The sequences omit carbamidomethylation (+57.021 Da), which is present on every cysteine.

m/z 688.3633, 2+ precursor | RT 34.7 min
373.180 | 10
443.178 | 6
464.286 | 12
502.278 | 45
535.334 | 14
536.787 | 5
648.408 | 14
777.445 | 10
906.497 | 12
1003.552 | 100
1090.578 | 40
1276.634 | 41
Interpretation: VGESPEEIAGFLK
Assignment confidence: 99%
Modifications: none; Formula: C62H98N14O21; Monoisotopic mass: 1374.7031 Da; Cleavages seen: 8 of 12; Neutral mass: 1374.712 Da; Residues the ladder does not order: G2-E3, G10-K13
Marked peaks: {"int. ESPE": 443.178, "y4": 464.286, "y9 2+": 502.278, "y5": 535.334, "y10-H2O 2+": 536.787, "y6": 648.408, "y7": 777.445, "y8": 906.497, "y9": 1003.552, "y10": 1090.578, "y12": 1276.634}

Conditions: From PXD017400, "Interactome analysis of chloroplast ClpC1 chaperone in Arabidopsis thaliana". The biological material was derived from Arabidopsis thaliana. Recorded for this sample: material: rosette leaf, StrepTactin affinity eluate. Proteins were digested with trypsin. The mass spectrometer used for acquisition was Q Exactive.